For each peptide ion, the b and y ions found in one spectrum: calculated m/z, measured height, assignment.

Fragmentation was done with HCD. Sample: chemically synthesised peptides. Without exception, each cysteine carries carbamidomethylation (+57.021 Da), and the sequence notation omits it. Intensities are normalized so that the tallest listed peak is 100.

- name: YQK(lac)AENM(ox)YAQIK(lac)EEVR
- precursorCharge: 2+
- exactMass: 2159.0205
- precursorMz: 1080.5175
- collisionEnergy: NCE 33
#Mass	int	Annotation
175.119	95	y1
274.187	55	y2
292.129	56	b2
492.245	82	b3
532.273	65	y4
732.389	96	y5
845.473	64	y6
973.531	51	y7
1044.568	100	y8
1207.632	85	y9

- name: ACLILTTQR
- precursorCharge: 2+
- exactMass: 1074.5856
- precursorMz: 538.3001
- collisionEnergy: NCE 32
#Mass	int	Annotation
175.119	31	y1
232.075	100	b2
303.178	5	y2
345.159	48	b3
404.225	10	y3
458.243	9	b4
502.781	2	y8^2
505.273	50	y4
571.327	4	b5
618.357	96	y5
731.441	67	y6
773.423	1	b7
844.525	76	y7
901.481	1	b8
1004.556	1	y8

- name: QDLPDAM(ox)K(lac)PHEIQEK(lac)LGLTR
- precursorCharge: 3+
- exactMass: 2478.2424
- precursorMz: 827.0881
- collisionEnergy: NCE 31
#Mass	int	Annotation
175.119	36	y1
244.093	85	b2
357.177	56	b3
380.240	3	y6^2
446.272	20	y4
559.356	10	y5
569.257	2	b5
675.803	7	b11^2
746.910	28	y12^2
759.472	4	y6
846.968	4	y13^2
920.485	52	y14^2
956.004	24	y15^2
987.445	2	b8
1013.517	38	y16^2
1016.573	13	y8
1017.496	2	b16^2
1062.044	100	y17^2
1118.586	20	y18^2
1129.658	22	y9
1176.099	4	y19^2
1258.700	6	y10
1492.812	23	y12
1591.742	2	b13
1692.928	5	y13

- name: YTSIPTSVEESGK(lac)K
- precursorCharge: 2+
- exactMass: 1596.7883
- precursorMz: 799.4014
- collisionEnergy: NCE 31
#Mass	int	Annotation
147.113	6	y1
265.118	18	b2
347.229	3	y2
352.150	15	b3
404.250	2	y3
465.234	2	b4
468.238	2	y8^2
491.282	7	y4
562.287	1	b5
567.288	20	y10^2
620.325	8	y5
623.830	2	y11^2
749.368	12	y6
750.367	2	b7
848.436	3	y7
849.435	1	b8
935.468	9	y8
1036.516	7	y9
1133.568	100	y10
1246.652	2	y11
1333.685	5	y12

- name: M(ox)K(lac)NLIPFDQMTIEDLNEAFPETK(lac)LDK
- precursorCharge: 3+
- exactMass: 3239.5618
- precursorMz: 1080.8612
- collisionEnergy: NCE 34
#Mass	int	Annotation
147.113	65	y1
262.140	24	y2
348.159	32	b2
462.202	22	b3
575.286	80	b4
688.370	61	b5
902.483	100	y7
1049.551	43	y8

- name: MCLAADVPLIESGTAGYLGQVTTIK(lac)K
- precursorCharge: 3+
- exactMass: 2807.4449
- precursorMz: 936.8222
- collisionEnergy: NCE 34
#Mass	int	Annotation
147.113	16	y1
347.229	100	y2
460.313	21	y3
561.361	43	y4
662.408	56	y5
761.477	26	y6
889.535	10	y7
946.557	100	y8
1059.641	43	y9
1222.704	15	y10
1279.726	63	y11
1350.763	20	y12
1357.649	3	b13
1451.810	6	y13
1508.832	8	y14
1595.864	9	y15
1724.906	7	y16

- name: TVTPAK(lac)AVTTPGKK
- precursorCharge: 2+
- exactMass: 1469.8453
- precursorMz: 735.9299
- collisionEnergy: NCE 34
#Mass	int	Annotation
147.113	14	y1
201.123	74	b2
275.208	3	y2
302.171	18	b3
332.229	4	y3
429.282	50	y4
470.261	11	b5
501.303	6	y9^2
530.330	14	y5
536.822	9	y10^2
585.348	100	y11^2
631.377	20	y6
635.872	40	y12^2
670.377	2	b6
730.446	21	y7
741.414	6	b7
801.483	52	y8
1001.599	31	y9
1072.636	22	y10
1169.689	81	y11
1270.737	23	y12

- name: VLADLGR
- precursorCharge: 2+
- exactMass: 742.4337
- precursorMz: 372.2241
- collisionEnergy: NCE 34
#Mass	int	Annotation
175.119	29	y1
213.160	12	b2
232.140	6	y2
266.148	1	y5^2
345.224	100	y3
460.251	20	y4
531.289	80	y5
644.373	29	y6

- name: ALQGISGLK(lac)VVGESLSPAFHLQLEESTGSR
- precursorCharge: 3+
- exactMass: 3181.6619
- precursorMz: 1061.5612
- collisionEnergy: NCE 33
#Mass	int	Annotation
175.119	45	y1
185.128	19	b2
313.187	18	b3
319.172	9	y3
370.208	65	b4
420.220	7	y4
483.293	16	b5
507.252	29	y5
570.325	12	b6
627.346	11	b7
628.815	10	y11^2
636.295	26	y6
740.430	6	b8
765.337	34	y7
786.394	62	y14^2
829.910	36	y15^2
878.421	31	y8
886.452	8	y16^2
929.968	35	y17^2
940.546	5	b9
994.490	17	y18^2
1006.480	58	y9
1023.000	72	y19^2
1039.615	7	b10
1072.535	72	y20^2
1119.564	60	y10
1122.069	47	y21^2
1222.127	40	y22^2
1256.623	63	y11
1278.669	16	y23^2
1307.180	31	y24^2
1350.696	71	y25^2
1403.691	26	y12
1407.238	8	y26^2
1435.748	21	y27^2
1571.781	100	y14
1658.813	48	y15
1771.897	12	y16
1858.929	16	y17

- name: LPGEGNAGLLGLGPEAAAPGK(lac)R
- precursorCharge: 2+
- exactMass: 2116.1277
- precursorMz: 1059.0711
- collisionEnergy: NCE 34
#Mass	int	Annotation
175.119	27	y1
211.144	7	b2
397.208	6	b4
432.257	4	y3
454.230	5	b5
529.309	49	y4
568.273	6	b6
600.346	21	y5
639.310	7	b7
671.383	15	y6
696.331	13	b8
742.421	17	y7
809.415	22	b9
922.499	5	b10
968.516	35	y9
979.521	5	b11
1002.529	11	y21^2
1025.537	77	y10
1092.605	5	b12
1138.621	28	y11
1195.643	100	y12
1308.727	55	y13
1421.811	15	y14
1478.833	36	y15
1549.870	12	y16
1663.913	7	y17
1720.934	9	y18
1906.998	7	y20

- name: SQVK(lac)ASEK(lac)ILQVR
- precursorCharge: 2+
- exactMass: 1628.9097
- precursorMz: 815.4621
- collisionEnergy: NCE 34
#Mass	int	Annotation
175.119	19	y1
216.098	69	b2
274.187	9	y2
315.166	18	b3
402.246	16	y3
515.282	7	b4
515.330	20	y4
586.320	4	b5
628.414	13	y5
828.530	18	y6
957.573	14	y7
1002.510	2	b8
1044.605	72	y8
1115.642	100	y9
1315.758	56	y10
1414.826	28	y11

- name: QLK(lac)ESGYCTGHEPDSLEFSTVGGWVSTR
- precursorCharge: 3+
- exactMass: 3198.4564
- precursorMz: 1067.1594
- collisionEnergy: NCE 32
#Mass	int	Annotation
175.119	36	y1
242.150	36	b2
276.167	12	y2
363.199	36	y3
442.266	29	b3
462.267	14	y4
571.309	4	b4
648.346	6	y5
663.328	5	y12^2
705.368	20	y6
715.362	3	b6
762.389	100	y7
763.386	35	y14^2
780.343	5	b13^2
861.458	27	y8
878.425	5	b7
962.505	30	y9
1002.436	10	b17^2
1030.987	1	y19^2
1049.537	56	y10
1081.511	1	y20^2
1170.010	19	b20^2
1196.606	40	y11
1248.055	2	b22^2
1315.085	3	y24^2
1325.648	10	y12
1438.733	1	y13
1462.627	12	b12
1479.664	3	y26^2
1737.844	15	y16
1866.887	2	y17

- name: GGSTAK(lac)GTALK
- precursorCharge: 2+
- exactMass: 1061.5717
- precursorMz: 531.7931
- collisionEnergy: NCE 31
#Mass	int	Annotation
115.050	6	b2
147.113	38	y1
202.082	24	b3
260.197	8	y2
303.130	3	b4
316.156	4	b7^2
331.234	11	y3
345.213	3	y6^2
374.167	3	b5
380.732	7	y7^2
431.256	12	y8^2
474.772	2	y9^2
489.303	100	y5
574.283	1	b6
689.419	40	y6
760.456	41	y7
803.389	1	b9
861.504	9	y8
916.473	1	b10
948.536	2	y9